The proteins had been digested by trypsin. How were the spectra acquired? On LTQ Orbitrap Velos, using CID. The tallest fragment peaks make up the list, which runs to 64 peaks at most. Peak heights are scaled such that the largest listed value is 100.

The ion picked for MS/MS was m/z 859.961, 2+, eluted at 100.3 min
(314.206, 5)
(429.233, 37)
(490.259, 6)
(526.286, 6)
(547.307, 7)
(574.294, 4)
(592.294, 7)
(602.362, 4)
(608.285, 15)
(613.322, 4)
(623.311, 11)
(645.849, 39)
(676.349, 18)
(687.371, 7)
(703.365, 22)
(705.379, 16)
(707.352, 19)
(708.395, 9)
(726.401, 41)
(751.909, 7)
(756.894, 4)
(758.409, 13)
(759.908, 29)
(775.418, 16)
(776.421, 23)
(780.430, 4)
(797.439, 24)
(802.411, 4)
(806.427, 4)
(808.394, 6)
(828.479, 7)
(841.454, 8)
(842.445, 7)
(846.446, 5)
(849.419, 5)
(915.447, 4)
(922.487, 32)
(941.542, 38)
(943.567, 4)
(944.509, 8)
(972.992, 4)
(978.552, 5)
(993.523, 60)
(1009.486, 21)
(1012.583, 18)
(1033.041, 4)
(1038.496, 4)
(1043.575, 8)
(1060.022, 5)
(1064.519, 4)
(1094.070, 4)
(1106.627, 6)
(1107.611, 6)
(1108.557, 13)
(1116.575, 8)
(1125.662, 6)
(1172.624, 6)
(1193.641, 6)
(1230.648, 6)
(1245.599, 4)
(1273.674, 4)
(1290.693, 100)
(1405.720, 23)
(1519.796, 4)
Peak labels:
- y12+, 1290.69
- y9+, 993.52
- b7+, 726.40
- y12++, 645.85
- b4+, 429.23
- y8+, 922.49
- y14++, 759.91
- b8+, 797.44
- y13+, 1405.72
- y13++, 703.37
- y6+, 676.35
- y7+, 775.42
- b7-H2O+, 708.40
- b9+, 944.51
- b10+, 1043.58
- y5+, 547.31
- y11+, 1193.64
- b5+, 526.29
- b11+, 1172.62
- b3+, 314.21
- b6+, 613.32
- y12-NH3+, 1273.67
Peptide matches:
* SLLDPSIAFVQ(+0.98)DTIAK [99%]
Modified residues: deamidation on Q11
Stretches of unproven order: S1-L2, D12-K16